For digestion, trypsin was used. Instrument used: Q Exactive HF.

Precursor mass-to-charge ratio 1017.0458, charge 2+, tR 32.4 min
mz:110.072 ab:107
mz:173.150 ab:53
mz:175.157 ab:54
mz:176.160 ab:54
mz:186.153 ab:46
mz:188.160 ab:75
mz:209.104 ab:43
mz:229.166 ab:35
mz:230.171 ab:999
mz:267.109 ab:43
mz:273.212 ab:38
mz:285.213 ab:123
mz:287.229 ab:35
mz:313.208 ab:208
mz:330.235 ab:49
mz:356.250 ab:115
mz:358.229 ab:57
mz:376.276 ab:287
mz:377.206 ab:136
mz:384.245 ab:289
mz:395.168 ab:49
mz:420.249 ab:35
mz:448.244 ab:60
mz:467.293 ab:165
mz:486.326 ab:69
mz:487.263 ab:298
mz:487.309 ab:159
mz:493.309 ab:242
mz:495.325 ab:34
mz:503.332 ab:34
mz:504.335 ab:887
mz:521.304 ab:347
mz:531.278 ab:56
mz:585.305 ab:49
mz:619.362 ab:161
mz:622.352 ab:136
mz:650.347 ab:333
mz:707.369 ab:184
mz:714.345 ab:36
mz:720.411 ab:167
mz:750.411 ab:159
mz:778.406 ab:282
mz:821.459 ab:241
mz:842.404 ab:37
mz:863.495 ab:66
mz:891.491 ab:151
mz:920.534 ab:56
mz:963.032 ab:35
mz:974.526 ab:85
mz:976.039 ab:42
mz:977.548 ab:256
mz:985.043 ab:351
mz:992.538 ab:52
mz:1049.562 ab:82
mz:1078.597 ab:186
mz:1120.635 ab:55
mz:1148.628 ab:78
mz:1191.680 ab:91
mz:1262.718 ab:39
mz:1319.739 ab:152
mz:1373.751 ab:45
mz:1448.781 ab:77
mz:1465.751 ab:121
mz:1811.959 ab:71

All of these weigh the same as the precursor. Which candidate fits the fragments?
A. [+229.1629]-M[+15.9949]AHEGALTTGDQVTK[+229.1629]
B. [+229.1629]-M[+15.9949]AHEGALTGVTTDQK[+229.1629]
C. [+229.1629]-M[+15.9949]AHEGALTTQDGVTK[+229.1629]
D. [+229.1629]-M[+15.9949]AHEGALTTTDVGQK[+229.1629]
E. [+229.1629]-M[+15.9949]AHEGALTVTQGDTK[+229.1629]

[+229.1629]-M[+15.9949]AHEGALTGVTTDQK[+229.1629] (B). Ion matches (b and y): 12 for A, 17 for B, 12 for C, 13 for D and 12 for E.

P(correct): 99%
Ions assigned:
y1: 376.276
y2: 504.335
y3: 619.362
y4: 720.411
y5: 821.459
y6: 920.534
y7: 977.548
y8: 1078.597
y9: 1191.680
y10: 1262.718
y11: 1319.739
y12: 1448.781
b1: 377.206
b2: 448.244
b3: 585.305
b4: 714.345
b6: 842.404
y2-H2O: 486.326
y2-NH3: 487.309
b2-CH4SO: 384.245
b3-CH4SO: 521.304
b4-CH4SO: 650.347
b5-CH4SO: 707.369
b6-CH4SO: 778.406
b7-CH4SO: 891.491
b8-CH4SO: 992.538
b9-CH4SO: 1049.562
b10-CH4SO: 1148.628
b13-CH4SO: 1465.751
a2: 420.249
p-CH4SO++: 985.043
internal AHEG: 395.168
H immonium: 110.072
tag ion: 230.171